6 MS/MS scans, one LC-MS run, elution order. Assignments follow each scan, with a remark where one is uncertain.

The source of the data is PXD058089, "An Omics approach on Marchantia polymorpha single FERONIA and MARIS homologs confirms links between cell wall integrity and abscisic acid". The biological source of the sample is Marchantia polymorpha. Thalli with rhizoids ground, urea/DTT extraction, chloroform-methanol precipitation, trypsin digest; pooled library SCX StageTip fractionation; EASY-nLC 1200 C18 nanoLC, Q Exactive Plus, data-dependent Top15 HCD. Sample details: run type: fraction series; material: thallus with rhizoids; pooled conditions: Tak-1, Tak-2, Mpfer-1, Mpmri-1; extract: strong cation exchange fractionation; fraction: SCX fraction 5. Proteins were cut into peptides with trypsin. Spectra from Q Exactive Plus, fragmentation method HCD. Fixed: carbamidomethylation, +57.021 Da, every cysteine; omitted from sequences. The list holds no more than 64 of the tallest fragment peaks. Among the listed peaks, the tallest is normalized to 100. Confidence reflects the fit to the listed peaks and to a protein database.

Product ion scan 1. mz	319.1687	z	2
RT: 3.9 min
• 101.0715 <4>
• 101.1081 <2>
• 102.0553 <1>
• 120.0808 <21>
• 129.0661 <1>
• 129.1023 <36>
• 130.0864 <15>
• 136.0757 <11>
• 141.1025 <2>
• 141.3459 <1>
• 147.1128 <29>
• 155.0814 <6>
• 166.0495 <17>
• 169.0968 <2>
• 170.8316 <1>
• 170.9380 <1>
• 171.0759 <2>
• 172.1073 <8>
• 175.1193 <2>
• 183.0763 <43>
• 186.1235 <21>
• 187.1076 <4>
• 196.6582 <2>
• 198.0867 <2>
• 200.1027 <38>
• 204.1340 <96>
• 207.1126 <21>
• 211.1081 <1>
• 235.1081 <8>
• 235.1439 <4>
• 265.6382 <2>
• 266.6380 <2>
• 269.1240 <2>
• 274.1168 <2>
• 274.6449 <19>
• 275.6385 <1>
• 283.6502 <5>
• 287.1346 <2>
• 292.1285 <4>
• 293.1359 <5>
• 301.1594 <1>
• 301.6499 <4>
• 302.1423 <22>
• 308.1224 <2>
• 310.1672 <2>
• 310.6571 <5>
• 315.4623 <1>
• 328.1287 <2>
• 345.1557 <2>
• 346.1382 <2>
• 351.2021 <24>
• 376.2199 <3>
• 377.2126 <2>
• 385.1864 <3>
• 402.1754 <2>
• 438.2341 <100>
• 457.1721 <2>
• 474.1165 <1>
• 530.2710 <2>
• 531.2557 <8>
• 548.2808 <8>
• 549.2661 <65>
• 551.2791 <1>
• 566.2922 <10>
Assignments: -
Top hit: no reliable match
Observed mass: 636.323 Da

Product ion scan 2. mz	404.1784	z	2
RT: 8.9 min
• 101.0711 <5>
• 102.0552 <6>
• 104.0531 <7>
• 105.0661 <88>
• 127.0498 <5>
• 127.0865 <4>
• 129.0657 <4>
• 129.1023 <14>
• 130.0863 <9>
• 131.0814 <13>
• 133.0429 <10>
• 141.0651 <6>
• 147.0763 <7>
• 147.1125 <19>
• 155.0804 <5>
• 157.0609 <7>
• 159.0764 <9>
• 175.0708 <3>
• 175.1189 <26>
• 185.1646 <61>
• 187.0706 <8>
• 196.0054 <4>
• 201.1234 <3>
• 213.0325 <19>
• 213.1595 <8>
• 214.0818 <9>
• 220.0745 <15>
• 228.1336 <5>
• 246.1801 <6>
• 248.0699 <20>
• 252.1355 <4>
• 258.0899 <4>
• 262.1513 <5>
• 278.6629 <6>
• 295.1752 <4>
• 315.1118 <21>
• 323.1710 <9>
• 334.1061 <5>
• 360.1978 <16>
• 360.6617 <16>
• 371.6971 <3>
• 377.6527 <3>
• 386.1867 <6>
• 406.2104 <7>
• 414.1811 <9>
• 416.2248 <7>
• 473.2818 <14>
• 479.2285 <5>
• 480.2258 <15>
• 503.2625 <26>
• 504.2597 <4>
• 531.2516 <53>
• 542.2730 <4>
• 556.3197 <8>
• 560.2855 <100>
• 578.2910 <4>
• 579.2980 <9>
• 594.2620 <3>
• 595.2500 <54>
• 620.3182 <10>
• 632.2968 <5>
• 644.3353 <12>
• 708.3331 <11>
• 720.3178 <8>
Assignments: 560.29 = y5, 503.26 = y4, 315.11 = internal-CGP, 248.07 = b2, 147.11 = y1, 360.66 = y6^2, 220.07 = a2, 129.10 = y1-H2O, 133.04 = C(cam) immonium, 130.09 = y1-NH3, 414.18 = internal-GPCV, 720.32 = y6, 406.21 = y3, 246.18 = y2, 252.14 = y4^2
Top hit: SCGPCVK (prob. 98%)
Modified residues: only the fixed ones; Precursor mass error: +0.9 ppm; Bonds covered: 6 of 6; Observed mass: 806.342 Da

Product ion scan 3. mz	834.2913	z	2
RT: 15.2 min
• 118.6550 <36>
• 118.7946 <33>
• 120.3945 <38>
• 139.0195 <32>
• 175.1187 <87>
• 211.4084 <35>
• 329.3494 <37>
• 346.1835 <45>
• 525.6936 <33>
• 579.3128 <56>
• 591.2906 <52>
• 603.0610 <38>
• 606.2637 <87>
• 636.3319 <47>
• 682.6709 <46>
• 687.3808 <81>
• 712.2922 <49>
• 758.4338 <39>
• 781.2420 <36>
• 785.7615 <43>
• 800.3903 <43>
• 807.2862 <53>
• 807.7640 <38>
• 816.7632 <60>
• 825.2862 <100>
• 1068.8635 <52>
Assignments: -
Top hit: no peptide assigned
Observed mass: 1666.568 Da

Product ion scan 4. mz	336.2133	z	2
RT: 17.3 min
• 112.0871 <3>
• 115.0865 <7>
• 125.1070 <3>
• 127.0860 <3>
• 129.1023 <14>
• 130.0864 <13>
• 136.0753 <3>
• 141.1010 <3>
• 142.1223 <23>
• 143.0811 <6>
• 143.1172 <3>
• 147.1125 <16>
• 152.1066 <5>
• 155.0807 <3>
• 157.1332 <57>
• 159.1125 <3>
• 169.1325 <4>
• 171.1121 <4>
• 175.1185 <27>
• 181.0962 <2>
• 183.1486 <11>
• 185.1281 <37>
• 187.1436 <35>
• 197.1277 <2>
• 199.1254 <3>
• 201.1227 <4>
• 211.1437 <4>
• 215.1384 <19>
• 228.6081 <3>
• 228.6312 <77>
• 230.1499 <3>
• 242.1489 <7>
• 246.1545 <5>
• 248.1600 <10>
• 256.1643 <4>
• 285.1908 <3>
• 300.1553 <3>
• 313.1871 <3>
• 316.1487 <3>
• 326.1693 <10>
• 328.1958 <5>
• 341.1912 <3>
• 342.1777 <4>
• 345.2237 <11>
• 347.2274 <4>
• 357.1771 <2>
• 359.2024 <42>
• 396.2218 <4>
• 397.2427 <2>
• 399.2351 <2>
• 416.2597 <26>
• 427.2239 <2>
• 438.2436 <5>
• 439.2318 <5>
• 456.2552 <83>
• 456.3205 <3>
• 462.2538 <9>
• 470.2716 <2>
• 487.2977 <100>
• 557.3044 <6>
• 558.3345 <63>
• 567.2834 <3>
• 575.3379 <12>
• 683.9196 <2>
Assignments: 487.30 = y5, 558.33 = y6, 157.13 = a2, 185.13 = b2, 175.12 = y1, 416.26 = y4, 345.22 = y3, 115.09 = internal-AA-CO, 242.15 = internal-AAV, 143.08 = internal-AA, 246.15 = y2, 328.20 = y3-NH3, 256.16 = b3, 171.11 = internal-AV, 313.19 = internal-AAAV, 112.09 = R-NH3 immonium, 143.12 = internal-AV-CO, 399.24 = y4-NH3, 470.27 = y5-NH3
Top hit: LAAAVAR (prob. 95%)
Modified residues: none; Precursor mass error: -0.8 ppm; Bonds covered: 6 of 6; Observed mass: 670.412 Da

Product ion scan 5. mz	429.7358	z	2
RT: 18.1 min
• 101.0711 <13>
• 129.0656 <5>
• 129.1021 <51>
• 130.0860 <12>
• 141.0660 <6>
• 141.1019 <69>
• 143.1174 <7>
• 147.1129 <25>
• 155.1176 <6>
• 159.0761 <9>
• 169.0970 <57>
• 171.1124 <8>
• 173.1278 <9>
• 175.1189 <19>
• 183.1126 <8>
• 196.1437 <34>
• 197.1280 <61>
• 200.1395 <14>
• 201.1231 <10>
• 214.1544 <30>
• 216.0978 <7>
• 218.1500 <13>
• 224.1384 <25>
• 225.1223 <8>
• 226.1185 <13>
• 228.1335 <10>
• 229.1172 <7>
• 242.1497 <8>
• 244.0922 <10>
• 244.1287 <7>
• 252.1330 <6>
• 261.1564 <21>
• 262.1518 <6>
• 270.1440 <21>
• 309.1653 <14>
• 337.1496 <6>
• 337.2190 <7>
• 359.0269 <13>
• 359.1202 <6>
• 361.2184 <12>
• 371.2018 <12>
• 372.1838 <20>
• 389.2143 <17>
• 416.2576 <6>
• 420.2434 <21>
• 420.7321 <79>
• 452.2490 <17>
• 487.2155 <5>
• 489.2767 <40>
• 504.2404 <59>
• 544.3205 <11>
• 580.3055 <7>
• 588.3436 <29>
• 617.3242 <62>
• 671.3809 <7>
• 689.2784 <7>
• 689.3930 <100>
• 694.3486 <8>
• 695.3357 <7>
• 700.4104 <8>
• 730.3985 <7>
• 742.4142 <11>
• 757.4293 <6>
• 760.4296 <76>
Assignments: 420.73 = prec-H2O^2, 617.32 = y5, 504.24 = y4, 129.10 = y1-H2O, 214.15 = a2, 224.14 = b2-H2O, 147.11 = y1, 261.16 = y2, 372.18 = y3-NH3, 452.25 = b4-H2O, 389.21 = y3, 309.17 = y5^2, 101.07 = a1, 130.09 = y1-NH3, 371.20 = y3-H2O, 242.15 = b2, 694.35 = b6-H2O, 225.12 = b2-NH3, 580.31 = b5-H2O, 695.34 = b6-NH3, 337.22 = b3-H2O, 244.13 = y2-NH3, 487.22 = y4-NH3
Top hit: QLLDQNK (prob. 99%)
Modified residues: none; Precursor mass error: -4.2 ppm; Bonds covered: 5 of 6; Observed mass: 857.457 Da

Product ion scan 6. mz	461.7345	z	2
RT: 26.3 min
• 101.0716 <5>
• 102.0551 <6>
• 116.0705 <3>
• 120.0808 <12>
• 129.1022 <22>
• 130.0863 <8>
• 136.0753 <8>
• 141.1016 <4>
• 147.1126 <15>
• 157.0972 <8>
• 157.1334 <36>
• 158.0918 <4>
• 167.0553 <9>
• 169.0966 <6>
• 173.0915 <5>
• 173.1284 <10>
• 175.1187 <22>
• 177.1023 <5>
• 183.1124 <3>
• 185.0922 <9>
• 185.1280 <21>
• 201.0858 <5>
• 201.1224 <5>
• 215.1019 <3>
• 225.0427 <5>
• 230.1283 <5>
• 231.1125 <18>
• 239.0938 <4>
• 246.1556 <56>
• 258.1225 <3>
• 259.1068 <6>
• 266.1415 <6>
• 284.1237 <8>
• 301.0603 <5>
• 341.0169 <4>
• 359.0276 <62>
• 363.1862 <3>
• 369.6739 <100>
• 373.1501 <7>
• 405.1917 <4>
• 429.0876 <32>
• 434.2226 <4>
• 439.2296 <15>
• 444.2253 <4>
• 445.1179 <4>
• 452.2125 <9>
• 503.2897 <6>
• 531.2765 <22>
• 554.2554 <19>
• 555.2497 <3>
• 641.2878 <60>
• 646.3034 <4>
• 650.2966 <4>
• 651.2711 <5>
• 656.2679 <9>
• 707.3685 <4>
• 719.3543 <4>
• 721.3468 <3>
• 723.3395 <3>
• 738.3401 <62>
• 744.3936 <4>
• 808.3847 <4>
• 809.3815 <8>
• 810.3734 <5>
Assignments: 369.67 = y6^2, 738.34 = y6, 641.29 = y5, 157.13 = a2, 175.12 = y1, 185.13 = b2, 554.26 = y4, 439.23 = y3, 185.09 = internal-PS, 157.10 = internal-PS-CO, 809.38 = y7, 136.08 = Y immonium, 169.10 = internal-AP, 158.09 = y1-NH3, 141.10 = internal-AP-CO, 405.19 = y7^2
Top hit: IAPSDTYR (prob. 95%)
Modified residues: none; Precursor mass error: -1.2 ppm; Bonds covered: 6 of 7; Observed mass: 921.454 Da